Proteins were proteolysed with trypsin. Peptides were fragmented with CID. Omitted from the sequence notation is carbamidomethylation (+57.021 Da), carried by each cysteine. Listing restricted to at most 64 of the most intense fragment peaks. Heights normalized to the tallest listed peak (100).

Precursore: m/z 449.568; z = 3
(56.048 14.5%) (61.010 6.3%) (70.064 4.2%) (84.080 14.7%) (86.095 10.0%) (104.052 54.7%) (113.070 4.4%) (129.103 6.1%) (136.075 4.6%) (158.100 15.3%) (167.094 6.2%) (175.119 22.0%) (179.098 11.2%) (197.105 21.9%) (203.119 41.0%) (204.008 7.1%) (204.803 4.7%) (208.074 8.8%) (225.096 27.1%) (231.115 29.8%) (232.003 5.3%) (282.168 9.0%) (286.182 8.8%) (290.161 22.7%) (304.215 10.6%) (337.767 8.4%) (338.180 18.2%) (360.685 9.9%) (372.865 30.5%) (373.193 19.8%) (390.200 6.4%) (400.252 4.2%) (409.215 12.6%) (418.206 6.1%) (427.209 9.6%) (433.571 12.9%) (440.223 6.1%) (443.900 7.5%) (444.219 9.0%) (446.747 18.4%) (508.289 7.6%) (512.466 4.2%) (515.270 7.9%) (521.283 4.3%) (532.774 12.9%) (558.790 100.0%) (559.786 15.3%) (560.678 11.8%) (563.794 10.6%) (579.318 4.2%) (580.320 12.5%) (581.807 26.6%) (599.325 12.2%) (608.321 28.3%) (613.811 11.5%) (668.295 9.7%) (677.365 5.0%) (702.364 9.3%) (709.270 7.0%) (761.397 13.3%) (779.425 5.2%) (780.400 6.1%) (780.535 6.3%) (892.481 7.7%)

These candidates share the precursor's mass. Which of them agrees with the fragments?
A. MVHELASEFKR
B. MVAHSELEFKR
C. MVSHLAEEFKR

C fits best.

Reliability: very high, 99%
Ion assignments: y1 175.119; y4 579.318; y4^2+ 290.161; y6^2+ 390.200; y7 892.481; y7^2+ 446.747; y8^2+ 515.270; y9^2+ 558.790; y10^2+ 608.321; b2 231.115; y2-17 286.182; y6-18 761.397; y10-18^2+ 599.325; a2 203.119; prec-17^3+ 443.900; SH internal 225.096; SHL internal 338.180; SHLA internal 409.215; immonium K-17 84.080; immonium L/I 86.095; immonium M 104.052